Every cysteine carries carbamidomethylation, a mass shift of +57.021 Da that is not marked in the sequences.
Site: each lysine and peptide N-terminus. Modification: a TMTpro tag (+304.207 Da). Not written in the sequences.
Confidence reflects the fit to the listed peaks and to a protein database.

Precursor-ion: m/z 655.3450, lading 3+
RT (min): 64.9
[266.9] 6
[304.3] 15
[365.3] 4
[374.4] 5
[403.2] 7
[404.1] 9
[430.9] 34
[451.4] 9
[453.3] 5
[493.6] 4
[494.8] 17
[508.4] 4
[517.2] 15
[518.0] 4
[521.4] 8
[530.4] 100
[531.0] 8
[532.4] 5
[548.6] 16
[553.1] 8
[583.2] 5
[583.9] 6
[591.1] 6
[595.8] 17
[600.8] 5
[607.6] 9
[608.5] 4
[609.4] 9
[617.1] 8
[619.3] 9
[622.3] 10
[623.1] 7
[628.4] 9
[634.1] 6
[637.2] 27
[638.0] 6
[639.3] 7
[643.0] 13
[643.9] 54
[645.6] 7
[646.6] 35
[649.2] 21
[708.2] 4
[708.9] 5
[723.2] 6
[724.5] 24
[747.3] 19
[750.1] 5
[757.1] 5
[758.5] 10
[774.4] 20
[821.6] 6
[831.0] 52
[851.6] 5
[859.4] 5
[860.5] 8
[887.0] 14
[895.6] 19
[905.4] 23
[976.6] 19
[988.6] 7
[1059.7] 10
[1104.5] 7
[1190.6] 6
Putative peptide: VQSQLQAMQENVER
Estimated confidence: firm
Formula: C75[13C]7H139N23[15N]2O28S; Calculated monoisotopic mass: 1963.0118 Da; Precursor error: +0.7 ppm; Bonds covered: 13 of 13; Protein match: Laminin subunit alpha-5 (LAMA5, O15230); Location: 2646-2659; Organism: Homo sapiens; Neutral mass: 1963.013 Da; Order not shown by the fragments: none
Fragment assignments: {"530.4": "b7 2+", "831.0": "b12 2+", "646.6": "y5", "430.9": "b5 2+", "724.5": "b10 2+", "905.4": "y7", "774.4": "y6", "747.3": "b4", "976.6": "y8", "895.6": "b13 2+", "595.8": "b8 2+", "494.8": "b6 2+", "304.3": "y2", "517.2": "y4", "1059.7": "b7", "609.4": "y10 2+", "619.3": "b3", "628.4": "y5-H2O", "404.1": "b1", "521.4": "b7-H2O 2+", "860.5": "b5", "553.1": "y9 2+", "403.2": "y3", "1104.5": "y9", "988.6": "b6", "1190.6": "b8", "453.3": "y7 2+", "532.4": "b2"}

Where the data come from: Material from Homo sapiens was analysed. Conditions of this sample: material: cultured cells; health: pancreatic ductal adenocarcinoma (KRAS mutant); extract: total peptides (global proteome); multiplexed conditions: SCH772984 1 uM vs vehicle (DMSO), 1 h and 24 h; fraction: 16. Cleaved with trypsin. Instrument: Orbitrap Fusion Lumos (fragmentation by CID). Fragments were measured at unit resolution, so match them within 0.5 m/z.